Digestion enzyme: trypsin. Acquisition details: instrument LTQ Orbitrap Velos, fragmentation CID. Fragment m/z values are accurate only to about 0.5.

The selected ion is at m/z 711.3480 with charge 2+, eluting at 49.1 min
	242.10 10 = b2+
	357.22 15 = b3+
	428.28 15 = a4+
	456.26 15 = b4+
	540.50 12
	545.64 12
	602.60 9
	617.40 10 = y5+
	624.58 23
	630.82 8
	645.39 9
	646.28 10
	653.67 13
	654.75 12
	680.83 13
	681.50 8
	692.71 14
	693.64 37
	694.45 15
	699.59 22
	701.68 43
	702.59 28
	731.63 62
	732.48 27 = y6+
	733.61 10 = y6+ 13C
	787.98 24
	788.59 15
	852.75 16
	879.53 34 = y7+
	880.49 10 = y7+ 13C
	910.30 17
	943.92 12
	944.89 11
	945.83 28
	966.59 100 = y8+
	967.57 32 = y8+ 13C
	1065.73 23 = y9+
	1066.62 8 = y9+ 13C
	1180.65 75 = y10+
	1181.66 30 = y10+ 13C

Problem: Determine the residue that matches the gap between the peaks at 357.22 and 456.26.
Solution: The interval measures 99.04 and matches valine (V), residue mass 99.07.

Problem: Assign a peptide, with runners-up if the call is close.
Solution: LQDVSFDEALER
Conf.: 99%
Other candidates: none close

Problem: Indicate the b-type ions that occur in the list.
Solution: b2, b3 and b4.

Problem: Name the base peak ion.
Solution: m/z: 966.59 | Ion: y8+ | Description: the last 8 residues (SFDEALER), charge 1+